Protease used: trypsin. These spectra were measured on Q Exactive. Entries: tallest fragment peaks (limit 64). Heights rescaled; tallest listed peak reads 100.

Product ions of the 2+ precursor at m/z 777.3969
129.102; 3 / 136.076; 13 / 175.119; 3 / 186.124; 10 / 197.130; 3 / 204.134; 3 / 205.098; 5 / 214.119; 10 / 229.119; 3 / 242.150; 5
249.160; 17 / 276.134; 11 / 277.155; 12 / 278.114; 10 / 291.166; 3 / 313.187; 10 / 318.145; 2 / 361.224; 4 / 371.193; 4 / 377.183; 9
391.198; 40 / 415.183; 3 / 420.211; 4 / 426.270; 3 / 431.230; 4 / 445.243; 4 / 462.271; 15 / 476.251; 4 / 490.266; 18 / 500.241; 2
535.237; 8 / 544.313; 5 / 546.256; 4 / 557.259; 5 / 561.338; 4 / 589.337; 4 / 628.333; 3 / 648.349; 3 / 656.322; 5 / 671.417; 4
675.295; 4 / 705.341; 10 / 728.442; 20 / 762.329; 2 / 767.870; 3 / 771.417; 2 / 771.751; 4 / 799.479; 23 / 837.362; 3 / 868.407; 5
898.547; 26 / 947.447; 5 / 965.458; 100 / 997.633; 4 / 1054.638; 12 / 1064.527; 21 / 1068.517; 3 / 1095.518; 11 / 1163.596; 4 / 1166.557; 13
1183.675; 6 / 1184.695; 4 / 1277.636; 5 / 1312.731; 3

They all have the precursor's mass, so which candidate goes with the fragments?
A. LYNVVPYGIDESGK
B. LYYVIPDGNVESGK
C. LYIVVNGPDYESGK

LYNVVPYGIDESGK, candidate A. Totals of matched b and y ions: 14 for A, 5 for B and 5 for C.

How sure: confident, 99%
Fragment annotation: 129.102 y1-H2O, 136.076 immonium Y, 186.124 y2-H2O, 197.130 int. VP, 204.134 y2, 214.119 int. NV, 229.119 int. ID, 249.160 a2, 277.155 b2, 278.114 int. YN, 291.166 y3, 313.187 int. NVV, 318.145 int. PYG, 377.183 int. YNV, 391.198 b3, 415.183 int. GIDE, 420.211 y4, 431.230 int. PYGI, 462.271 a4, 476.251 int. YNVV, 490.266 b4, 535.237 y5, 546.256 int. PYGID, 561.338 a5, 589.337 b5, 675.295 int. PYGIDE, 705.341 y7, 868.407 y8, 947.447 y9-H2O, 965.458 y9, 1064.527 y10, 1163.596 y11, 1277.636 y12
Probable second peptide in the scan: AAVEEGVVAGGGVALVR, charge 2, m/z 777.44; its peaks: 175.119 y1, 242.150 b3, 371.193 b4, 500.241 b5, 557.259 b6, 656.322 b7, 671.417 y7, 728.442 y8, 799.479 y9, 898.547 y10, 1054.638 y12, 1183.675 y13, 1312.731 y14